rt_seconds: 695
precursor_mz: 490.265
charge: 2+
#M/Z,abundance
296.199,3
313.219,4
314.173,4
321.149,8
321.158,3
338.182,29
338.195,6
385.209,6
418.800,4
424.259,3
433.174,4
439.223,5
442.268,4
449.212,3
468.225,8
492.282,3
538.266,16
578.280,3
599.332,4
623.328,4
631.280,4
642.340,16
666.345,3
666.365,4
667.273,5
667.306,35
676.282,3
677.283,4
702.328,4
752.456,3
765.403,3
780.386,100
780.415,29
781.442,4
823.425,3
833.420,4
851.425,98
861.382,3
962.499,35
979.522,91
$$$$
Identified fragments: 338.18 [y2 +YR], 538.27 [y4 +AE], 667.31 [y5 +E], 780.39 [y6 +L], 851.43 [y7 +A], 313.22 [b3 +KAL], 442.27 [b4 +E], 642.34 [b6 +AE], 321.16 [y2-17], 449.21 [y3-18], 833.42 [y7-18], 296.20 [b3-17], 424.26 [b4-18], 979.52 [parent], 314.17 [internal ALE], 385.21 [internal ALEA]
Possible sequences:
- KALEAEYR (very high)
Calculated monoisotopic mass: 978.5134 Da | Matched intensity: 73% | Organism: Brucella abortus

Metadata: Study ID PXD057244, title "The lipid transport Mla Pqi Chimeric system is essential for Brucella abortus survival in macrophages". The analysed material came from Brucella abortus. Sample conditions: material: cell lysate; extract: Strep-tag affinity pull-down of MpcA (MagStrep XT beads). The digest was prepared with trypsin. The mass spectrometer was timsTOF Pro.